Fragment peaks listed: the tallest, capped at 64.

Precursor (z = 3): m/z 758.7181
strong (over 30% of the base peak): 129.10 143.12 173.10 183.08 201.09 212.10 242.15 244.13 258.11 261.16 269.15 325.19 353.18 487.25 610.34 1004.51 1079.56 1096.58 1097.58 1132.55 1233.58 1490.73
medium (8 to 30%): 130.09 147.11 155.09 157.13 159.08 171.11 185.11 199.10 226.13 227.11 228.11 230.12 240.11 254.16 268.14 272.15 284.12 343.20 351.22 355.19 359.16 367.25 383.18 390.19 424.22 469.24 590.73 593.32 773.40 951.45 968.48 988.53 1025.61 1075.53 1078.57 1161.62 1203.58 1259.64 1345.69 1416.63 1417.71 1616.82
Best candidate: EAGIALTGAGSSYPLRQDPENK (0.90)
PTMs: none; Molecular formula: C97H156N28O35; Monoisotopic mass: 2273.1288 Da; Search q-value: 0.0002; Protein match: Aspartate aminotransferase (Cgl0240, Q8NTR2); Location: 376-397; Order taken from the database: E1-A2, I4-A9, G10-S12, P14-D18, P19-E20, N21-K22
Annotation: 261.16: y2 | 487.25: y4 | 244.13: y4(2+) | 1096.58: y9 | 1259.64: y10 | 1490.73: y13 | 201.09: b2 | 258.11: b3 | 129.10: y1-H2O | 469.24: y4-H2O | 1078.57: y9-H2O | 1079.56: y9-NH3 | 183.08: b2-H2O | 353.18: b4-H2O | 424.22: b5-H2O | 173.10: a2 | 230.12: a3 | 242.15: internal-AGI | 343.20: internal-ALTG | 610.34: internal-PLRQD

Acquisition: The sample originates from Corynebacterium glutamicum ATCC 13032. The sample: strain: ATCC 13032; genotype: wild type; material: cells; medium: glucose minimal medium; time: late exponential phase; treatment: regular iron; dose: 36 µM iron. Proteolysis was carried out with trypsin. Spectra were acquired on TripleTOF 6600.